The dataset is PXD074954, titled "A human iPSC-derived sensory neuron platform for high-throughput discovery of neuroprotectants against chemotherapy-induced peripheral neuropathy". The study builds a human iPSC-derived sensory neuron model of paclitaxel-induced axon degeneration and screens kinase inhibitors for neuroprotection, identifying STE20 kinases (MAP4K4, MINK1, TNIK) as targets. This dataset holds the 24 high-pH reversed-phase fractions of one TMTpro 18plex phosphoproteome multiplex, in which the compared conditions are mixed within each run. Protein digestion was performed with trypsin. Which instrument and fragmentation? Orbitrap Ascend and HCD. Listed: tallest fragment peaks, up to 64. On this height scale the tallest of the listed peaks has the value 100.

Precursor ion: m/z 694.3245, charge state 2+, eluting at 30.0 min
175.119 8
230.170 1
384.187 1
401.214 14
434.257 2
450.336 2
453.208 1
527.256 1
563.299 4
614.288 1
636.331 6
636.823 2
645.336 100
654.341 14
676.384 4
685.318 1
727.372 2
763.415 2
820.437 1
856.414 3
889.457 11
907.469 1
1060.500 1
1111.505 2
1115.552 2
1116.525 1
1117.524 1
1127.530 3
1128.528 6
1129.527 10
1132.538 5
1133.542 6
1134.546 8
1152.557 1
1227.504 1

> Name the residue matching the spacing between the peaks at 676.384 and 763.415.
Taking the difference yields 87.031, in agreement with serine (S), residue mass 87.032.

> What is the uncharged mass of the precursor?
Evaluating 2 × (m/z − 1.00728) gives 1386.634 Da.

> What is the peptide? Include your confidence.
[+304.2071]-EEISGS[+79.9663]PER [99%]

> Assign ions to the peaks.
precursor-H3PO4++ = 645.336 | y3+ = 401.214 | b6-H3PO4+ = 889.457 | y1+ = 175.119 | b3+ = 676.384 | b2+ = 563.299 | y8-H3PO4+ = 856.414 | b8-H3PO4+ = 1115.552 | b4+ = 763.415 | b1+ = 434.257 | y7-H3PO4+ = 727.372 | precursor-H2O++ = 685.318 | y3-NH3+ = 384.187 | y6-H3PO4+ = 614.288 | b5+ = 820.437 | y5-H3PO4+ = 527.256

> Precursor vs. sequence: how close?
The m/z should be 694.3249 in theory, so the error is -0.6 ppm.

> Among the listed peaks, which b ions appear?
b1, b2, b3, b4 and b5.

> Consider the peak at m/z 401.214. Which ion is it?
The ion y3+ accounts for m/z 401.214: the last 3 residues (PER), charge 1+.